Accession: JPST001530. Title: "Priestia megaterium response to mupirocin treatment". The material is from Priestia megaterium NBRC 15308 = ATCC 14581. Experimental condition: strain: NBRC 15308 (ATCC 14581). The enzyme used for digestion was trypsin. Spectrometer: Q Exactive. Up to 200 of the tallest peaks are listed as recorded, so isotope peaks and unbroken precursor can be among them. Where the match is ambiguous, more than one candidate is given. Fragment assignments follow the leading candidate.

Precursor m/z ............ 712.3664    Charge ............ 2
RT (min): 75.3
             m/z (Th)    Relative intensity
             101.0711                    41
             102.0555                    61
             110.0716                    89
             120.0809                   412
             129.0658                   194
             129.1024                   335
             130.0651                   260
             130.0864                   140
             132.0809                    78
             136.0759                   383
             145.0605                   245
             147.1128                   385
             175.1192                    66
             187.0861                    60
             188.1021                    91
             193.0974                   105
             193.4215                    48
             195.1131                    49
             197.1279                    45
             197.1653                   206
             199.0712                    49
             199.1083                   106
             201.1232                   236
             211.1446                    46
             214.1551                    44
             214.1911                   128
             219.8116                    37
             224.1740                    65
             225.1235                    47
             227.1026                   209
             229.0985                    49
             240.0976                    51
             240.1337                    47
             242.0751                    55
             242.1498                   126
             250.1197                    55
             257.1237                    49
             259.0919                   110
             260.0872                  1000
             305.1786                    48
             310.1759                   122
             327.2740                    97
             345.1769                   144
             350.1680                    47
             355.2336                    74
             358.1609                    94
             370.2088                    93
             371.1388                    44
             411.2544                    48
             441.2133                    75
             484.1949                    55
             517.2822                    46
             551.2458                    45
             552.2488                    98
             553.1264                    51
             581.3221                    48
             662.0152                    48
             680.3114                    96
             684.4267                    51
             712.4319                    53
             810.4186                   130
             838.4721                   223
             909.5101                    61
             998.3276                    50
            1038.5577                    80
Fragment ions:
m/z 147.1128: y1 +K
m/z 310.1759: y2 +Y
m/z 441.2133: y3 +M
m/z 810.4186: y6 +LQQ
m/z 145.0605: b2 +SG
m/z 260.0872: b3 +D
m/z 129.1024: y1-H2O
m/z 130.0864: y1-NH3
m/z 552.2488: y4-NH3
m/z 680.3114: y5-NH3
m/z 242.0751: b3-H2O
m/z 355.2336: int(IQL)
m/z 370.2088: int(LQQ)
m/z 101.0711: imm. Q
m/z 136.0759: imm. Y
Best candidate: SGDIQLLQQMYK (99%)
Molecular formula: C62H102N16O20S
Monoisotopic mass: 1422.7177 Da
Precursor error: +0.4 ppm
Explained intensity: 42%
Bond coverage: 6 of 11
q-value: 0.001
Organism: Priestia megaterium